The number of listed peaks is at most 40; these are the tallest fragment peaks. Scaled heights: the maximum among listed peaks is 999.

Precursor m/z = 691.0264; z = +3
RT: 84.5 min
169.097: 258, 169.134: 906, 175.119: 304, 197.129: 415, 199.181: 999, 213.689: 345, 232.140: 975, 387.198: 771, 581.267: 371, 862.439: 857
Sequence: GAPVFTAHVSIEPALYADGR
Confidence: low, 60%
Other possibilities: nothing close
Measured neutral mass: 2070.057 Da
Ion assignments:
ion	m/z
y(2)	232.140
int. PV-CO	169.134
y(8)	862.439
int. PV	197.129
y(5)	581.267
y(1)	175.119
int. AP	169.097

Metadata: organism=Microbacterium sp. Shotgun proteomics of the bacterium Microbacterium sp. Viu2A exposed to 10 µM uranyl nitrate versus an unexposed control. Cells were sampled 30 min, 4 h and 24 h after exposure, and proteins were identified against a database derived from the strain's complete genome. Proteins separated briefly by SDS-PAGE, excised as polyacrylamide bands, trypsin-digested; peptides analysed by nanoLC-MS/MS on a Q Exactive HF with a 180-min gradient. Conditions of this sample: strain: Viu2A. The peptides come from proteins digested with trypsin. MS used: Q Exactive HF.